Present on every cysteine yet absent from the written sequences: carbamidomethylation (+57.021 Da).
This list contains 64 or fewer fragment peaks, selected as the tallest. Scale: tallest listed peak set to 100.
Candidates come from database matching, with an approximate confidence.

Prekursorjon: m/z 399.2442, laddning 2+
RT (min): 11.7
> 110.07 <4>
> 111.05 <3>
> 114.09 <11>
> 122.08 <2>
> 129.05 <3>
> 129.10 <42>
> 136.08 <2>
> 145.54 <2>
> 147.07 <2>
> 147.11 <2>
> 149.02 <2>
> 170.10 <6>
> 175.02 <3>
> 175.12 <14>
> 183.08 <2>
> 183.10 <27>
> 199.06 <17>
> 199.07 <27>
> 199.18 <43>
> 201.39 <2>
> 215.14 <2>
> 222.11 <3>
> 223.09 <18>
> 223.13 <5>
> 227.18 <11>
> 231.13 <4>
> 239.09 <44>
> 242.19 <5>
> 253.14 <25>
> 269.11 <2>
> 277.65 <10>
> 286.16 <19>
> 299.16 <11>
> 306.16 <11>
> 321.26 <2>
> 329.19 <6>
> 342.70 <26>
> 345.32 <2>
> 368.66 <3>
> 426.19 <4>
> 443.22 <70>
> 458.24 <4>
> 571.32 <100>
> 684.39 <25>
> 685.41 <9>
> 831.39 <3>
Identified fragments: 110.07 (imm H), 175.12 (y(1)), 199.18 (a(2)), 227.18 (b(2)), 242.19 (internal LK), 269.11 (internal HM), 277.65 (y(4)-NH3++), 286.16 (y(4)++), 306.16 (y(2)), 342.70 (y(5)++), 426.19 (y(3)-NH3), 443.22 (y(3)), 571.32 (y(4)), 684.39 (y(5))
Match: LLKHMR
How sure: almost certain
Calculated mass: 796.4742 Da | Mass error: -0.4 ppm | Matched intensity: 54% | Bond coverage: 5 of 5 | From protein: Mitogen-activated protein kinase 12 (MAPK12, P53778) | Residues: 77-82 | Organism: Homo sapiens

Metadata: The sample under study is from Homo sapiens. Digestion was done with trypsin. How were the ions fragmented? By HCD.